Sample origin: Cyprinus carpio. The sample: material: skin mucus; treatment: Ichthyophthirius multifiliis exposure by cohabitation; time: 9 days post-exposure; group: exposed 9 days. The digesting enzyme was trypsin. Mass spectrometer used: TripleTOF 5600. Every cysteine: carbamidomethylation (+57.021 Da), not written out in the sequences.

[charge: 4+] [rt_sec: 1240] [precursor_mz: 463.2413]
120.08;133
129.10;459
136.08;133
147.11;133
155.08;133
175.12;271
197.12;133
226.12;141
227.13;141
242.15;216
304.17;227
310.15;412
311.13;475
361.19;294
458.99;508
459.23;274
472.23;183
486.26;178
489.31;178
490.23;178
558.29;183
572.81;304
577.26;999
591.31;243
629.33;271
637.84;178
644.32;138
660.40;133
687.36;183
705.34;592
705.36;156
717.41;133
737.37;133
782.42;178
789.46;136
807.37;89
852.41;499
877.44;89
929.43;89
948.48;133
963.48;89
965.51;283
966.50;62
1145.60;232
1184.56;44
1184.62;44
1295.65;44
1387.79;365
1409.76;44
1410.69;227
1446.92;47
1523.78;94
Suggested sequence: QAQLNSDKLFKSEGER
How sure: 99%
PTMs: none | Formula: C78H128N24O28 | Error: +1.7 ppm | Share of listed intensity explained: 41% | Bond coverage: 8 of 15 | Neutral mass: 1848.936 Da
Fragment annotation: 120.08 imm F, 175.12 y1, 310.15 b3-H2O, 311.13 b3-NH3, 361.19 y3, 458.99 precursor-NH3++++, 490.23 y4, 577.26 y5, 705.36 y6, 852.41 y7, 948.48 y8-NH3, 965.51 y8, 1145.60 b10, 1295.65 y11